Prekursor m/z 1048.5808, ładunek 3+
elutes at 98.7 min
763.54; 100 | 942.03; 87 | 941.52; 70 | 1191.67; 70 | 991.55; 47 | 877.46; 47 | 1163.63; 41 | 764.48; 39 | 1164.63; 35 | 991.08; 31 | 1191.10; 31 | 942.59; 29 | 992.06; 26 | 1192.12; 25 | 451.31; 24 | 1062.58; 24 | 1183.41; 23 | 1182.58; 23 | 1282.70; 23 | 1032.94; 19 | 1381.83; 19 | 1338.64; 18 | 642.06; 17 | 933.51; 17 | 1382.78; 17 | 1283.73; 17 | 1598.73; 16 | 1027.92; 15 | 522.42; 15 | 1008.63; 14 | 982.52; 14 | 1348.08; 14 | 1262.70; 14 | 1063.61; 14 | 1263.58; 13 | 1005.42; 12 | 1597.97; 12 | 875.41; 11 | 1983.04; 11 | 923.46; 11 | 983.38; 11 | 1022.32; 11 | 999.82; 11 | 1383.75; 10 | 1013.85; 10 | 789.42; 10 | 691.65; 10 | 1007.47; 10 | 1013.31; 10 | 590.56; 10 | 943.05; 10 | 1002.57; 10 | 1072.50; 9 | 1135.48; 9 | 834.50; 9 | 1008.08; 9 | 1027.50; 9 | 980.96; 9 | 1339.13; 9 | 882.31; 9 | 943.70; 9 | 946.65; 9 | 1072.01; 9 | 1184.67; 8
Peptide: (+304.21)-ATLPFVSYVVTDGNLVTGQNPGSAK(+304.21), almost certain
PTMs: a TMTpro tag on the N-terminus and a TMTpro tag on K25
Theoretical neutral mass: 3142.7160 Da
Error: +1.5 ppm
Backbone bonds with an ion: 14 of 24
Protein match: ThiJ/PfpI family protein (KY5_6644c, A0A291QJB4)
Protein positions: 193-217
Species: Streptomyces formicae
Neutral mass: 3142.721 Da
Order not fixed by the main ion series: A1-F5, S7-Y8, T11-D12, G13-L15, P21-S23
What each peak is: 451.31 [y1], 522.42 [y2], 763.54 [y5], 877.46 [y6], 1005.42 [y7], 1062.58 [y8], 1163.63 [y9], 1262.70 [y10], 882.31 [y15++], 980.96 [y17++], 834.50 [b5], 933.51 [b6], 1282.70 [b9], 1381.83 [b10], 1597.97 [b12], 941.52 [b15++], 991.55 [b16++], 1191.10 [b20++], 1002.57 [b7-H2O], 764.48 [y5 isotope], 1063.61 [y8 isotope], 1164.63 [y9 isotope], 1263.58 [y10 isotope], 1283.73 [b9 isotope], 1382.78 [b10 isotope]

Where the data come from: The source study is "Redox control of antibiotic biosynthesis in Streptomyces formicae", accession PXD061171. The sample under study is from Streptomyces formicae. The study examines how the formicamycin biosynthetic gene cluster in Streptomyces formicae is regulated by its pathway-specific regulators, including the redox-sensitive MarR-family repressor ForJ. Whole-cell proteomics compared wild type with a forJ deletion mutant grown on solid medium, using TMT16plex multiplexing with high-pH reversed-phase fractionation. The digestion used trypsin. Spectra from Orbitrap Eclipse, fragmentation method CID. MS2 resolution: low (0.5 m/z tolerance).